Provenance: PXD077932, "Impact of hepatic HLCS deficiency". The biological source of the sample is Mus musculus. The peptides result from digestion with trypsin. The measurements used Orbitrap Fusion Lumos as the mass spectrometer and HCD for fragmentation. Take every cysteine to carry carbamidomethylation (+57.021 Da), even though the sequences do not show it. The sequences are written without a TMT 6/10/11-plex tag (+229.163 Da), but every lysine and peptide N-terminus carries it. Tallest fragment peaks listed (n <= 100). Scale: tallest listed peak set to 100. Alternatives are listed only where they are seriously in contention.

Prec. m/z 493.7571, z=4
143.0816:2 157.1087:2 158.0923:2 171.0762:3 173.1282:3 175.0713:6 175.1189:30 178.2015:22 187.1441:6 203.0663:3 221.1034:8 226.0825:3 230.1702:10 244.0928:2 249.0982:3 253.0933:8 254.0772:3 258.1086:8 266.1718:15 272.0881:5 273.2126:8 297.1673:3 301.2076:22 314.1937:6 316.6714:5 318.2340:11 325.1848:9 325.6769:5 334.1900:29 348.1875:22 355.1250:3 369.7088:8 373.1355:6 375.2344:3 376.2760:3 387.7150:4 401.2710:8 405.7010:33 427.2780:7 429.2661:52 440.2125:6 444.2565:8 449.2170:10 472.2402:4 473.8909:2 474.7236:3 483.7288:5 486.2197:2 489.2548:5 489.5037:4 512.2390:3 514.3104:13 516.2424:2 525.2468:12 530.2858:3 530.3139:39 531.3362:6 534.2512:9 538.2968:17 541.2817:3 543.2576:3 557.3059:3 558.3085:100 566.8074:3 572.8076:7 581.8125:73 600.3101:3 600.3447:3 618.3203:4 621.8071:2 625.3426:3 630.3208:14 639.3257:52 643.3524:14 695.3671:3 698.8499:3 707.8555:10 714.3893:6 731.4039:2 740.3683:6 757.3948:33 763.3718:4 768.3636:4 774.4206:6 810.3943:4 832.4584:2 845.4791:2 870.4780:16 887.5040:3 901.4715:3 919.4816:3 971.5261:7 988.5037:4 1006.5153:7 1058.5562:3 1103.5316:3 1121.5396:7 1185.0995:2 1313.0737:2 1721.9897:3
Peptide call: AQEHDSSTLNESIRR
ID confidence: 99%
Alternative assignments: none in contention
Mods: only the fixed ones; Elemental formula: C77[13C]4H135N26[15N]O30; Bond coverage: 10 of 14; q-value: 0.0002; Protein: Protein YIPF6 (Yipf6, Q8BR70); Location: 46-60; Precursor neutral mass: 1970.999 Da; Order taken from the database: S7-T8, N10-E11, S12-R14
Assigned peaks: b3+ 558.31; y10++ 581.81; y11++ 639.33; b2+ 429.27; a3+ 530.31; y6-NH3+ 757.39; b5++ 405.70; y1+ 175.12; b1+ 301.21; b4++ 348.19; y9++ 538.30; y7-NH3+ 870.48; y4++ 266.17; y5-NH3+ 643.35; y11-H2O++ 630.32; y4-NH3+ 514.31; y12++ 707.86; cleaved tag 230.17; b6++ 449.22; b8-H2O++ 534.25; a2+ 401.27; y7++ 444.26; QE internal 258.11; a1+ 273.21; HD internal 253.09; y10-H2O++ 572.81; y3-NH3+ 427.28; y8-NH3+ 971.53; y4+ 531.34; SS internal 175.07; y6+ 774.42; b6-H2O++ 440.21; y2-NH3+ 314.19; b7-H2O++ 483.73; parent-H2O++++ 489.25; parent-NH3++++ 489.50; y12+++ 472.24; y13-H2O++ 763.37; y6++ 387.72; b5+ 810.39; y12-H2O++ 698.85; NE-H2O internal 226.08; b3-NH3+ 541.28; b4+ 695.37; y7+ 887.50; DS internal 203.07; y9-NH3+ 1058.56; b8++ 543.26; NE internal 244.09; y1-NH3+ 158.09; y1-H2O+ 157.11